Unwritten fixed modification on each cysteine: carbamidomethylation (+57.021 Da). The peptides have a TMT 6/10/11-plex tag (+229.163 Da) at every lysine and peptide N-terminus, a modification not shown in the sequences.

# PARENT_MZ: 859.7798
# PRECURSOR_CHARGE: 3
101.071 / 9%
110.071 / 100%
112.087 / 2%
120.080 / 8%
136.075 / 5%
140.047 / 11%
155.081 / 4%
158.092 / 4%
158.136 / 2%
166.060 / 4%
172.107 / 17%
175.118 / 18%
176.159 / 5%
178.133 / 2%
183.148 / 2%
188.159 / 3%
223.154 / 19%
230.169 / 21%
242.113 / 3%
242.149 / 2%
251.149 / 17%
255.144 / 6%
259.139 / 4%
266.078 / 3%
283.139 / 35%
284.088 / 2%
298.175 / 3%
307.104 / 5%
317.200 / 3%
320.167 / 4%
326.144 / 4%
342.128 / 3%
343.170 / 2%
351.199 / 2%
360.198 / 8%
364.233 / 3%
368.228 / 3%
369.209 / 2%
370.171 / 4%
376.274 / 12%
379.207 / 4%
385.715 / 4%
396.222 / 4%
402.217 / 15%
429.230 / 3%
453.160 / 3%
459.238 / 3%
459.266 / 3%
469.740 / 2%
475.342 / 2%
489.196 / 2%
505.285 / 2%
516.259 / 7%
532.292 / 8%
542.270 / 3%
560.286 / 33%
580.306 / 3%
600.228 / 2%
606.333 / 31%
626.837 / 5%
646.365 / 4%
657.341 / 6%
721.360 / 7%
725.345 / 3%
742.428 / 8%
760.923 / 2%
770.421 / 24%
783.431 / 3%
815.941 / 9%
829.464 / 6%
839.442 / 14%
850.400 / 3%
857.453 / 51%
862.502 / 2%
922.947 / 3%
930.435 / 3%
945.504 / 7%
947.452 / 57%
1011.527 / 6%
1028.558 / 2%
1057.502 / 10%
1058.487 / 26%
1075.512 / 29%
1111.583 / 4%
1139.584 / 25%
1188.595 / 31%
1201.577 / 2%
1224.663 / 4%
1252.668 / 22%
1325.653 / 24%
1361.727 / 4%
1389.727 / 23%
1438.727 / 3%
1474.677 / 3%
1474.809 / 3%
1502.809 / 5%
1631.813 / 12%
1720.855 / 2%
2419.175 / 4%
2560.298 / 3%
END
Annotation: 175.118 -> y1 +R | 360.198 -> y3 +GQ | 459.266 -> y4 +V | 606.333 -> y5 +F | 721.360 -> y6 +D | 850.400 -> y7 +E | 947.452 -> y8 +P | 1075.512 -> y9 +Q | 1188.595 -> y10 +I | 1325.653 -> y11 +H | 1438.727 -> y12 +I | 1720.855 -> y15 +PGQ | 402.217 -> b2 +GD | 459.238 -> b3 +G | 560.286 -> b4 +T | 657.341 -> b5 +P | 770.421 -> b6 +L | 857.453 -> b7 +S | 1011.527 -> b9 +PG | 1139.584 -> b10 +Q | 1252.668 -> b11 +I | 1389.727 -> b12 +H | 1502.809 -> b13 +I | 815.941 -> b14 2+ +Q | 158.092 -> y1-NH3 | 343.170 -> y3-NH3 | 930.435 -> y8-NH3 | 1057.502 -> y9-H2O | 1058.487 -> y9-NH3 | 542.270 -> b4-H2O | 839.442 -> b7-H2O | 532.292 -> a4 | 742.428 -> a6 | 1111.583 -> a10 | 1361.727 -> a12 | 1474.809 -> a13 | 155.081 -> int PG | 223.154 -> int IH-CO | 242.113 -> int SPG | 242.149 -> int QI | 251.149 -> int IH | 283.139 -> int PGQ | 298.175 -> int PLS | 342.128 -> int PED | 364.233 -> int IHI | 369.209 -> int GTPL | 370.171 -> int SPGQ | 379.207 -> int QIH | 396.222 -> int PGQI | 489.196 -> int PEDF | 580.306 -> int PLSPGQ | 646.365 -> int PGQIHI | 101.071 -> immonium Q | 110.071 -> immonium H | 112.087 -> immonium R-NH3 | 120.080 -> immonium F | 230.169 -> whole tag
Proposed sequence: GDGTPLSPGQIHIQPEDFVGQR
How sure: 0.99
Calculated monoisotopic mass: 2576.3186 Da; Error: -0.4 ppm; Stretches of unproven order: G1-D2, P8-G9, G20-Q21

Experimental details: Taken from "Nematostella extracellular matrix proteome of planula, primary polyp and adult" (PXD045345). The origin of the sample is Nematostella vectensis. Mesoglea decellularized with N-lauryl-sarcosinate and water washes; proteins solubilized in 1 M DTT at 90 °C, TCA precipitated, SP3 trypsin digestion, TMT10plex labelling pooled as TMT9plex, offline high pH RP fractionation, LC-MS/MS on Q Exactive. Sample details: material: decellularized mesoglea (extracellular matrix). The protease used was trypsin. The experiment used Q Exactive as its mass spectrometer.